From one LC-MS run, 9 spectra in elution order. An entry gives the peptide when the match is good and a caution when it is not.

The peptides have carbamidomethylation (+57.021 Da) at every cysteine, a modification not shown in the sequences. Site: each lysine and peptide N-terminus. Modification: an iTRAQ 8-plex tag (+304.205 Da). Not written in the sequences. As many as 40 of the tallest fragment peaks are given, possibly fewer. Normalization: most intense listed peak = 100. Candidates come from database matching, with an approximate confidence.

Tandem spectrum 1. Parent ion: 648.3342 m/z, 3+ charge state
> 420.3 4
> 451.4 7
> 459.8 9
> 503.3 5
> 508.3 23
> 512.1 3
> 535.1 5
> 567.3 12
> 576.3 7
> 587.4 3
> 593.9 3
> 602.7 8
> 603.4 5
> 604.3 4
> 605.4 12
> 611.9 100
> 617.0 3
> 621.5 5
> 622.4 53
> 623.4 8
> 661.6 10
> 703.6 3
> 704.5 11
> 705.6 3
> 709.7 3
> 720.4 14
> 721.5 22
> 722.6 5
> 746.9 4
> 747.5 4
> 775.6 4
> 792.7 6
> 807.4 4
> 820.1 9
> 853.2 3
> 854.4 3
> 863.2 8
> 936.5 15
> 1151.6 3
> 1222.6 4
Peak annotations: 451.4 -> y1, 508.3 -> y2, 622.4 -> y3, 721.5 -> y4, 792.7 -> y5, 420.3 -> b1, 720.4 -> b4, 807.4 -> b5, 936.5 -> b6, 1151.6 -> b8, 576.3 -> b8^2+, 1222.6 -> b9, 611.9 -> b9^2+, 661.6 -> b10^2+, 746.9 -> b12^2+, 605.4 -> y3-NH3, 703.6 -> y4-H2O, 704.5 -> y4-NH3, 775.6 -> y5-NH3, 459.8 -> b6-H2O^2+, 503.3 -> b7-H2O^2+, 567.3 -> b8-H2O^2+, 623.4 -> y3 13C, 705.6 -> y4-NH3 13C, 722.6 -> y4 13C
First choice: DDGQSESQAVNGK
Confidence: very high, 99%
Close rivals: none found
Precursor neutral mass: 1941.981 Da; Peptide ends: one end was not made by the enzyme; Order taken from the database: D2-Q4, S7-Q8

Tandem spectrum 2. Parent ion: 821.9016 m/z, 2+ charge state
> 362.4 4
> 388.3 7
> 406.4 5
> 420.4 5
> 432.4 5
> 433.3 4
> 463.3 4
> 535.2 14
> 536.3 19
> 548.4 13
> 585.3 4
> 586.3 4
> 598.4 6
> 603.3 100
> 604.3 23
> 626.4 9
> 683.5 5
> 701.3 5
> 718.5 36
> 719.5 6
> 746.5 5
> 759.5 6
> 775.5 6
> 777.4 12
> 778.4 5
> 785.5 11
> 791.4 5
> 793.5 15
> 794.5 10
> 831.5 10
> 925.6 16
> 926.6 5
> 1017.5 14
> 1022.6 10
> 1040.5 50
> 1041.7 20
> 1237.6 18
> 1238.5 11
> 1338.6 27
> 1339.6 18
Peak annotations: 432.4 -> y4, 603.3 -> y6, 718.5 -> y7, 831.5 -> y8, 1017.5 -> y10, 1237.6 -> y12, 406.4 -> b1, 463.3 -> b2, 626.4 -> b3, 683.5 -> b4, 925.6 -> b6, 1040.5 -> b7, 585.3 -> y6-H2O, 586.3 -> y6-NH3, 701.3 -> y7-NH3, 1022.6 -> b7-H2O, 598.4 -> a3, 604.3 -> y6 13C, 719.5 -> y7 13C, 926.6 -> b6 13C, 1041.7 -> b7 13C, 1238.5 -> y12 13C
First choice: TGYGEIN(+0.98)GNAGER
Confidence: very high, 99%
Close rivals: none found
Precursor neutral mass: 1641.789 Da; Order taken from the database: G8-N9, A10-R13

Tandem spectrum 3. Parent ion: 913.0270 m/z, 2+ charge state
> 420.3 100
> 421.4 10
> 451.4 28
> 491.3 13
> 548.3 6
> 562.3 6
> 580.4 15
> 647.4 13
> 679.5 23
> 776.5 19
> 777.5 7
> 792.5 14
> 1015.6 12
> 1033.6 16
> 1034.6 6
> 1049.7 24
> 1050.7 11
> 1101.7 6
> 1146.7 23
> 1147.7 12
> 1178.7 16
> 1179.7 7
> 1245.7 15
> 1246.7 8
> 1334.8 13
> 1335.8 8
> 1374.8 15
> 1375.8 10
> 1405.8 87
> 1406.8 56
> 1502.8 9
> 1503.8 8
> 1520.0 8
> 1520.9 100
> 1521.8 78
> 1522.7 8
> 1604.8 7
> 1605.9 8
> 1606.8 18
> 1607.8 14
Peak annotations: 451.4 -> y1, 580.4 -> y2, 679.5 -> y3, 792.5 -> y4, 1049.7 -> y7, 1178.7 -> y8, 1334.8 -> y10, 1405.8 -> y11, 420.3 -> b1, 491.3 -> b2, 548.3 -> b3, 647.4 -> b4, 776.5 -> b5, 1033.6 -> b8, 1146.7 -> b9, 1245.7 -> b10, 1374.8 -> b11, 562.3 -> y2-H2O, 1015.6 -> b8-H2O, 421.4 -> b1 13C, 777.5 -> b5 13C, 1034.6 -> b8 13C, 1050.7 -> y7 13C, 1147.7 -> b9 13C, 1179.7 -> y8 13C, 1246.7 -> b10 13C, 1335.8 -> y10 13C, 1375.8 -> b11 13C, 1406.8 -> y11 13C
First choice: N(+0.98)AGVEGSLIVEK
Confidence: very high, 99%
Close rivals: none found
Precursor neutral mass: 1824.039 Da; Order taken from the database: G6-L8

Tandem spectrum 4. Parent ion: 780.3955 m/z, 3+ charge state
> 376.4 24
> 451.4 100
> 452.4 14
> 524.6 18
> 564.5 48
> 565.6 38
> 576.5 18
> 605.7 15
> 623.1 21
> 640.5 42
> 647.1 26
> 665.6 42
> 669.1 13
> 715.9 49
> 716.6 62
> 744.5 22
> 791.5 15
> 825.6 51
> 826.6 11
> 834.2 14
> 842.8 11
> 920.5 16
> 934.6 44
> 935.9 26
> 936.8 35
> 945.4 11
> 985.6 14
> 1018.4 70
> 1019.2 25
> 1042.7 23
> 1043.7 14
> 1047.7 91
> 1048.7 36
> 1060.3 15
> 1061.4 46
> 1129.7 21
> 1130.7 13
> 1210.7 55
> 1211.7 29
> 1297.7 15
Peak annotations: 451.4 -> y1, 564.5 -> y2, 665.6 -> y3, 825.6 -> y4, 985.6 -> y5, 1042.7 -> y6, 1129.7 -> y7, 647.1 -> y8^2+, 376.4 -> b1, 576.5 -> b3, 934.6 -> b7, 1047.7 -> b8, 524.6 -> b8^2+, 1210.7 -> b9, 1297.7 -> b10, 945.4 -> b15^2+, 640.5 -> b10-H2O^2+, 669.1 -> b11-H2O^2+, 452.4 -> y1 13C, 826.6 -> y4 13C, 1043.7 -> y6 13C, 1048.7 -> b8 13C, 1130.7 -> y7 13C, 1211.7 -> b9 13C
First choice: ASLN(+0.98)GADIYSGCCTLK
Confidence: high, 90%
Close rivals: none found
Precursor neutral mass: 2338.165 Da; Order taken from the database: S2-L3, N4-D7

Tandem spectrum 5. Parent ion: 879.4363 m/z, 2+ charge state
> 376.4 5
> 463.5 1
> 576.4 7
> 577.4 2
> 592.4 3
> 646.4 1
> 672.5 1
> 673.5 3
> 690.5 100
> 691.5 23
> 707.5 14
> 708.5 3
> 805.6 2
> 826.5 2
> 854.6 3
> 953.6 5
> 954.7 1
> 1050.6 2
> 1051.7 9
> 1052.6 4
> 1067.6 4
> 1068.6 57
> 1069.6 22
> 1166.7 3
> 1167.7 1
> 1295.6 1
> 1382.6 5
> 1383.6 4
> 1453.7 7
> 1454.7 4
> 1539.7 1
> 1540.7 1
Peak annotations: 690.5 -> y5, 805.6 -> y6, 1051.7 -> y8, 1166.7 -> y9, 1382.6 -> y11, 376.4 -> b1, 463.5 -> b2, 592.4 -> b3, 707.5 -> b4, 854.6 -> b5, 953.6 -> b6, 1068.6 -> b7, 576.4 -> y4-NH3, 672.5 -> y5-H2O, 673.5 -> y5-NH3, 1050.6 -> b7-H2O, 577.4 -> y4-NH3 13C, 691.5 -> y5 13C, 708.5 -> b4 13C, 954.7 -> b6 13C, 1052.6 -> y8 13C, 1069.6 -> b7 13C, 1167.7 -> y9 13C
First choice: ASEDFVDPW(+31.99)TVR
Confidence: high, 90%
Close rivals: none found
Precursor neutral mass: 1756.858 Da; Order taken from the database: P8-R12

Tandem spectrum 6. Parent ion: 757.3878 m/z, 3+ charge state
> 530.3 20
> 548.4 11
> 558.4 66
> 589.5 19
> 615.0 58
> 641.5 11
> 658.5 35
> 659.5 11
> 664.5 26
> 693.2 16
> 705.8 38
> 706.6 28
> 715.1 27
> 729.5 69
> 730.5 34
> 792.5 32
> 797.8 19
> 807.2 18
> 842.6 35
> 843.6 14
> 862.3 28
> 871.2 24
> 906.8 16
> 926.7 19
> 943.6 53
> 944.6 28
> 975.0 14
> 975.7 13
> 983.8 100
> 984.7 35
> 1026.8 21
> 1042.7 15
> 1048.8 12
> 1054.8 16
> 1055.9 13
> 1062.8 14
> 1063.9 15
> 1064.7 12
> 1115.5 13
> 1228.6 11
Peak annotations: 530.3 -> y5, 658.5 -> y6, 729.5 -> y7, 842.6 -> y8, 943.6 -> y9, 1042.7 -> y10, 797.8 -> y15^2+, 926.7 -> y17^2+, 548.4 -> b2, 1115.5 -> b7, 558.4 -> b7^2+, 1228.6 -> b8, 615.0 -> b8^2+, 664.5 -> b9^2+, 715.1 -> b10^2+, 807.2 -> b12^2+, 871.2 -> b13^2+, 906.8 -> b14^2+, 1048.8 -> b17^2+, 705.8 -> b10-H2O^2+, 862.3 -> y16^2+ or b13-H2O^2+, 659.5 -> y6 13C, 730.5 -> y7 13C, 843.6 -> y8 13C, 944.6 -> y9 13C
First choice: NEEDATELVTLAQAVNAR, carrying a sodium ion in place of a proton (+21.982 Da) at an undetermined site
Confidence: high, 90%
Close rivals: none found
Precursor neutral mass: 2269.142 Da

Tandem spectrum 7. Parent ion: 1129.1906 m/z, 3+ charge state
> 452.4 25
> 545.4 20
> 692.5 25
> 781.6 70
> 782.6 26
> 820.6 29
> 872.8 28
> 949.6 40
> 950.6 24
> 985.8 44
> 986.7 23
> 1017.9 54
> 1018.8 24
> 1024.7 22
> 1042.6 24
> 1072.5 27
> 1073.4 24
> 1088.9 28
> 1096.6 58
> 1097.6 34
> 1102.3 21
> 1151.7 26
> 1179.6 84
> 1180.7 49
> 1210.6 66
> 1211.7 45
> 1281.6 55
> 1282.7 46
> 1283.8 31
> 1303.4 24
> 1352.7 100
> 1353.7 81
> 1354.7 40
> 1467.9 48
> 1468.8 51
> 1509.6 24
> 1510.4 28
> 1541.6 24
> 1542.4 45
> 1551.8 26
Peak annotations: 545.4 -> y4, 692.5 -> y5, 820.6 -> y6, 949.6 -> y7, 1096.6 -> y8, 1210.6 -> y9, 1281.6 -> y10, 1352.7 -> y11, 1303.4 -> y22^2+, 452.4 -> b1, 781.6 -> b4, 1042.6 -> b6, 1179.6 -> b7, 1017.9 -> b15^2+, 1088.9 -> b17^2+, 1541.6 -> b24^2+, 1024.7 -> b6-H2O, 1468.8 -> b23-H2O^2+, 1151.7 -> a7, 1467.9 -> y25^2+ or y12, 782.6 -> b4 13C, 950.6 -> y7 13C, 1097.6 -> y8 13C, 1180.7 -> b7 13C, 1211.7 -> y9 13C, 1282.7 -> y10 13C, 1353.7 -> y11 13C
First choice: FTLDCTHPVED(-18.01)GIM(+15.99)DAANFEQFLQER
Confidence: very low, 35%
Close rivals: FTLDCTHPVE(-18.01)DGIM(+15.99)DAANFEQFLQER [very low, 20%]; FTLDCTHPVEDGIM(+15.99)D(-18.01)AANFEQFLQER [very low, 15%]; FTLDCTHP(+15.99)VED(-18.01)GIMDAANFEQFLQER [very low, 5%]; something else [very low, 25%]
Same sequence; the site is what is uncertain.
Precursor neutral mass: 3384.550 Da

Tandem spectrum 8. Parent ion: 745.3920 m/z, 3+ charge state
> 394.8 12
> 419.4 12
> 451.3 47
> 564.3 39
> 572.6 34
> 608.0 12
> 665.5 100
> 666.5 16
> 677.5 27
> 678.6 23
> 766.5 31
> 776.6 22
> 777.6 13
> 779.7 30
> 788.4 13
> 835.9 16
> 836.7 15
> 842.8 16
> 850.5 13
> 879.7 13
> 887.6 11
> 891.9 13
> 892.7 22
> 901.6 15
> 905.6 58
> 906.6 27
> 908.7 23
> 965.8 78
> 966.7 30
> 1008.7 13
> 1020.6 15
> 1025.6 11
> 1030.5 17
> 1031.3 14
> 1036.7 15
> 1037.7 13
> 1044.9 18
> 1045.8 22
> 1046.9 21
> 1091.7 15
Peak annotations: 451.3 -> y3, 564.3 -> y4, 677.5 -> y5, 776.6 -> y6, 905.6 -> y7, 1020.6 -> y8, 1091.7 -> y9, 908.7 -> y15^2+, 419.4 -> b1, 788.4 -> b4, 901.6 -> b5, 572.6 -> b7^2+, 608.0 -> b8^2+, 665.5 -> b9^2+, 779.7 -> b11^2+, 835.9 -> b12^2+, 892.7 -> b13^2+, 965.8 -> b14^2+, 1030.5 -> b15^2+, 777.6 -> y6 13C, 906.6 -> y7 13C
First choice: NFAEIIEADEVLLFER, carrying a sodium ion in place of a proton (+21.982 Da) at an undetermined site
Confidence: high, 90%
Close rivals: none found
Precursor neutral mass: 2233.154 Da

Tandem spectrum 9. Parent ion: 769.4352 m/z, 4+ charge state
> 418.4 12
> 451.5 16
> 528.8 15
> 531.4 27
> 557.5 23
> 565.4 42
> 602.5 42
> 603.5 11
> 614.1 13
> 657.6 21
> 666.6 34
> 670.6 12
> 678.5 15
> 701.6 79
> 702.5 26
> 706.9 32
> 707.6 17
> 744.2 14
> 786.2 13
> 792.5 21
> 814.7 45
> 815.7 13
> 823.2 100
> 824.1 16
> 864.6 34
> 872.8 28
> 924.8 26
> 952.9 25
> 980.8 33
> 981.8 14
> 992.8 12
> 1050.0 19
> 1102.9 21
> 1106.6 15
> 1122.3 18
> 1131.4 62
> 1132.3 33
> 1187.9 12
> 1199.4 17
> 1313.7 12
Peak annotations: 451.5 -> y1, 565.4 -> y2, 678.5 -> y3, 528.8 -> y7^2+, 557.5 -> y8^2+, 614.1 -> y9^2+, 670.6 -> y10^2+, 744.2 -> y11^2+, 823.2 -> y13^2+, 872.8 -> y14^2+, 980.8 -> y16^2+, 1102.9 -> y18^2+, 1131.4 -> y19^2+, 1187.9 -> y20^2+, 418.4 -> b1, 531.4 -> b2, 602.5 -> b3, 701.6 -> b4, 814.7 -> b5, 666.6 -> b10^2+, 1199.4 -> b21^2+, 1122.3 -> y19-H2O^2+, 1313.7 -> b10-H2O, 786.2 -> b13-H2O^2+, 603.5 -> b3 13C, 702.5 -> b4 13C, 815.7 -> b5 13C
First choice: LIAVIGDEDTVTGFLLGGIGELNK plus a sodium ion in place of a proton (+21.982 Da), site not determined
Confidence: high, 90%
Close rivals: none found
Precursor neutral mass: 3073.712 Da

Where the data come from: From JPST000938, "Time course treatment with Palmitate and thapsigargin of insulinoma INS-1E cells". Species: Rattus rattus. Sample details: material: INS-1E insulinoma cells; strain: INS-1E. Proteolytic enzyme: trypsin. The mass spectrometer used was LTQ Orbitrap Velos, with CID as the fragmentation method. Fragment tolerance: 0.5 m/z.